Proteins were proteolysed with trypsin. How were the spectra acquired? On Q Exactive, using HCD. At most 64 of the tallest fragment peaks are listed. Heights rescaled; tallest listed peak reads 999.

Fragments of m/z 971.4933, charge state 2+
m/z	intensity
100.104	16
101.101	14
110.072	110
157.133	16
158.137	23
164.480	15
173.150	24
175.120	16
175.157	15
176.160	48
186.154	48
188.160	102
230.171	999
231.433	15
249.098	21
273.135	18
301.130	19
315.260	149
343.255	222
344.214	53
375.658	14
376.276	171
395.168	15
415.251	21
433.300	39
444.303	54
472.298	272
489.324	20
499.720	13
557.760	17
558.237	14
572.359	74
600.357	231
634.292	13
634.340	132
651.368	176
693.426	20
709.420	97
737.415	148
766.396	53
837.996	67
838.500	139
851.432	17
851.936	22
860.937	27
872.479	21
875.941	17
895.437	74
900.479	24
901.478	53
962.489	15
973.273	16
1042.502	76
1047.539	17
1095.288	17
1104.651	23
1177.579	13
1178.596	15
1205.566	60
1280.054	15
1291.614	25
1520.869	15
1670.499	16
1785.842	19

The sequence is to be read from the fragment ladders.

At charge 2+, a precursor m/z of 971.4933 gives a neutral mass of 1940.972 Da.

Starting from water plus a proton (19.018), the y series reads from the C-terminus:
y1 376.276: +357.258 = K(+229.16)
y2 433.300: +57.024 = G
y? 651.368: +218.068 = possibly A + M(+15.99), or M + S (order not shown)
y? 766.396: +115.028 = D
y? 895.437: +129.041 = E
y? 1042.502: +147.065 = F
y? 1205.566: +163.064 = Y
Subtract the last y ion from the whole peptide (MH+): 736.41 = a gap (residues unknown)

The b ladder begins at 1.007 (a proton) and is read from the N-terminus:
b1 343.255: +342.248 = L/I with the terminal +229.16
b2 472.298: +129.043 = E
b3 600.357: +128.059 = Q
b4 737.415: +137.058 = H
b5 900.479: +163.064 = Y
b6 1047.539: +147.060 = F
b8 1291.614: +244.075 = possibly D + E, or M(+15.99) + P (order not shown)
Delta mass, final b ion to full peptide (MH+ minus water): 632.35 = a gap (residues unknown)

Result: [TMT6plex]-LEQHYFED<gap 218.068>GK[TMT6plex], incomplete where a mass is shown. L is written for L/I.

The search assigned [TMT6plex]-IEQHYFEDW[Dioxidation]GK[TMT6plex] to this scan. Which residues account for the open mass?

218.068 = W[Dioxidation] (calculated 218.069)
Total: 1940.967 Da calculated, 1940.972 Da from the precursor.

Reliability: 90%
Peak annotations: 110.072 = imm H | 230.171 = whole tag | 273.135 = int HY-CO | 301.130 = int HY | 315.260 = a1 | 343.255 = b1 | 376.276 = y1 | 395.168 = int EQH | 433.300 = y2 | 444.303 = a2 | 472.298 = b2 | 572.359 = a3 | 600.357 = b3 | 634.340 = y3-NH3 | 651.368 = y3 | 709.420 = a4 | 737.415 = b4 | 766.396 = y4 | 872.479 = a5 | 895.437 = y5 | 900.479 = b5 | 962.489 = parent-H2O++ | 1042.502 = y6 | 1047.539 = b6 | 1205.566 = y7 | 1291.614 = b8